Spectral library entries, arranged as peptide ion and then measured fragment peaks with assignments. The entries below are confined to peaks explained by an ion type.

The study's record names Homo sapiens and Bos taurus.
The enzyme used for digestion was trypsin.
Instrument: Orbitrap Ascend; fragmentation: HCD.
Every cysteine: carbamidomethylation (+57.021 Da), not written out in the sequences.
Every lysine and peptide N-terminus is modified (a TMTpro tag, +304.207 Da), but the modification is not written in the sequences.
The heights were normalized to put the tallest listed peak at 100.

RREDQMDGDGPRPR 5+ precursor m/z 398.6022
175.119 11 <y1>; 206.474 3 <b2(3+)>; 249.490 5 <b3(3+)>; 254.651 5 <y4-NH3(2+)>;
255.147 6 <y2-NH3>; 263.166 3 <y4(2+)>; 272.169 16 <y2>; 283.162 9 <y5-NH3(2+)>;
287.831 73 <b4(3+)>; 291.674 100 <y5(2+)>; 330.515 4 <b5(3+)>; 365.222 2 <b3-NH3(2+)>;
377.697 17 <y7(2+)>; 395.193 3 <precursor-NH3(5+)>; 411.244 5 <y3-NH3>; 412.534 8 <b7(3+)>;
422.729 16 <b4-NH3(2+)>; 431.241 13 <b4(2+)>; 431.549 3 <b8(3+)>; 435.212 15 <y8(2+)>;
469.888 28 <b9(3+)>; 486.754 7 <b5-NH3(2+)>; 500.738 3 <y9(2+)>; 508.293 5 <y4-NH3>;
555.750 3 <y10-H2O(2+)>; 556.250 5 <y10-NH3(2+)>; 564.758 13 <y10(2+)>; 582.344 2 <y5>;
618.292 2 <b7(2+)>
P(correct): 0.99